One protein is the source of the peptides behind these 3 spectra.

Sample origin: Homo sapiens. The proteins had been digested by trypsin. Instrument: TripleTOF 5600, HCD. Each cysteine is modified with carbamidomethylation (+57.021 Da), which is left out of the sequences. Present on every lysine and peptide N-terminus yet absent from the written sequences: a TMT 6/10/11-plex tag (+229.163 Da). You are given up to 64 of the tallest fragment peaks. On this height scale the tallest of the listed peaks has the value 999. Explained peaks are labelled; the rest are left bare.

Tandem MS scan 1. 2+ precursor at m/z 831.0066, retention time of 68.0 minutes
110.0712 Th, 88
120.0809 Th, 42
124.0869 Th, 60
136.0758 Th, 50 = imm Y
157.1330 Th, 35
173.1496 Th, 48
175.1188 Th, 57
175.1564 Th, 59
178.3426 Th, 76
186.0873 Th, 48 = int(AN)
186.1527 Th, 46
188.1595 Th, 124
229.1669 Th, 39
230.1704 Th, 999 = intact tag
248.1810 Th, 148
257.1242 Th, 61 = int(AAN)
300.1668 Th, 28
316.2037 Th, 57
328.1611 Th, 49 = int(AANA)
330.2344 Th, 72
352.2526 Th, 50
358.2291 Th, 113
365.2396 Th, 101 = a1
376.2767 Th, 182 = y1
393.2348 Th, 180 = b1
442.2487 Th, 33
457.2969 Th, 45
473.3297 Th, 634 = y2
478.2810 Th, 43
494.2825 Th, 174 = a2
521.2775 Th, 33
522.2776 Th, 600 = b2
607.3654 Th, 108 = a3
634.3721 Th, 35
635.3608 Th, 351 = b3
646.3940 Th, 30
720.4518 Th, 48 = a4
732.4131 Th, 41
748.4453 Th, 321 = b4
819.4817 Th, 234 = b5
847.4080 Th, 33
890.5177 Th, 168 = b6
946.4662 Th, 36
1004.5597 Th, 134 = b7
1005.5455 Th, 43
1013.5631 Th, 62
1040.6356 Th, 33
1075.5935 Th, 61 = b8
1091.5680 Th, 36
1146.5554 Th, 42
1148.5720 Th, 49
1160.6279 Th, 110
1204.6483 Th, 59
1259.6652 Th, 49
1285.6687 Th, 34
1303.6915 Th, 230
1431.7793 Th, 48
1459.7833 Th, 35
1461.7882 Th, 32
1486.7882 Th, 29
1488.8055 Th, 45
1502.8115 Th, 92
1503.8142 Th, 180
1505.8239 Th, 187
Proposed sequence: YEILAANAIPK, 0.99

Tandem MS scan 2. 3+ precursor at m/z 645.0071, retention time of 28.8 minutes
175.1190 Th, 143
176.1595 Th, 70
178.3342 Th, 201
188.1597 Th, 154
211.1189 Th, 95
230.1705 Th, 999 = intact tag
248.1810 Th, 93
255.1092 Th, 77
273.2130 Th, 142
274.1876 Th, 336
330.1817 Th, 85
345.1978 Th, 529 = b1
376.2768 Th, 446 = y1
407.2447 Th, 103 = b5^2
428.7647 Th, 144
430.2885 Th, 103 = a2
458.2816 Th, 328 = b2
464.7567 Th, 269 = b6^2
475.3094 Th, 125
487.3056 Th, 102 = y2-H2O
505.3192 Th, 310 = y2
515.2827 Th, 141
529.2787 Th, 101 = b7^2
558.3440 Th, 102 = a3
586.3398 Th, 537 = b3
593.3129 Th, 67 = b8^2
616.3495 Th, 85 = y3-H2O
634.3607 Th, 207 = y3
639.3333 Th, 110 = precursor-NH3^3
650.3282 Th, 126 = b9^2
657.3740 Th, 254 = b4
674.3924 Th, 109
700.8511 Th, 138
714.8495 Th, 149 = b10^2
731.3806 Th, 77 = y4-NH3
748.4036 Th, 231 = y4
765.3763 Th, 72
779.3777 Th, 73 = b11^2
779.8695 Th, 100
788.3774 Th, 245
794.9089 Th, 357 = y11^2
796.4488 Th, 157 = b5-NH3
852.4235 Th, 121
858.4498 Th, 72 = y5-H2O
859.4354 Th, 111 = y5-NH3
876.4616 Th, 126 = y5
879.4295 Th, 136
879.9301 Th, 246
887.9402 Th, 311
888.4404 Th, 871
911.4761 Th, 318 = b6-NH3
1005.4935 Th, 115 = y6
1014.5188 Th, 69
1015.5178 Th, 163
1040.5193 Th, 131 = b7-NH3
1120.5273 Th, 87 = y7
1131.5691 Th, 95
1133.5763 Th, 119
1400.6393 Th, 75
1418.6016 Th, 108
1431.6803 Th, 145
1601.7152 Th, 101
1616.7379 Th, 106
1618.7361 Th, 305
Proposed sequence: DLQARDEQNEEK, 0.99

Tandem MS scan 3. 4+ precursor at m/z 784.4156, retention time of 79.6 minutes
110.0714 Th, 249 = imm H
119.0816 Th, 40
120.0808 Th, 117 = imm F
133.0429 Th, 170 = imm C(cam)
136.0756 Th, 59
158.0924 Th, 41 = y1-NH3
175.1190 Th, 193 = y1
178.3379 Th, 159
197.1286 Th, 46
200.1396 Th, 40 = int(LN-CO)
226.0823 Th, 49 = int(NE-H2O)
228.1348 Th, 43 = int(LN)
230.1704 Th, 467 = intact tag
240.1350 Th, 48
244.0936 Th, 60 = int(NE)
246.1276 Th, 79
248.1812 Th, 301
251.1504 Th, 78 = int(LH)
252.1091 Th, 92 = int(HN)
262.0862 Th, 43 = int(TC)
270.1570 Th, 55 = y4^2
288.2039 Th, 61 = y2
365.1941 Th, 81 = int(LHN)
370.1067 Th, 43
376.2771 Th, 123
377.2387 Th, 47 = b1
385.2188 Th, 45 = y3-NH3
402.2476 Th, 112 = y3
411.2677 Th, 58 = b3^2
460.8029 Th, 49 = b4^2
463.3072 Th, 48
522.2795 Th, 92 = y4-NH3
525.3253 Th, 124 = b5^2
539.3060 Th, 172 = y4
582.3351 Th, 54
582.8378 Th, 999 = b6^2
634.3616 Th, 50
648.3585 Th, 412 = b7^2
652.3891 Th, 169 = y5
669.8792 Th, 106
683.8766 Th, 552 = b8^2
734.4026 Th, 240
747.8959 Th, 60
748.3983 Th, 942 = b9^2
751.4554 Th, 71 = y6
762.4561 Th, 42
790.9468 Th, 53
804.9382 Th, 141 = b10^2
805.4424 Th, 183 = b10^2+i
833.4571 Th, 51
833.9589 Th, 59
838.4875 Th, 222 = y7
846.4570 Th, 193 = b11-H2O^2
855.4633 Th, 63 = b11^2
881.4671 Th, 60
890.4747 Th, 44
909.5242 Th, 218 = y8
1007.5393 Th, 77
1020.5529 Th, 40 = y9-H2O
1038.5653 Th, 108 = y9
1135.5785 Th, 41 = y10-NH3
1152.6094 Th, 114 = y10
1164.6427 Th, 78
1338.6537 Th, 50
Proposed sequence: FSKVEDMAELTCLNEASVLHNLR, 0.99

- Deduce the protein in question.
  Myosin-11 (MYH11, P35749).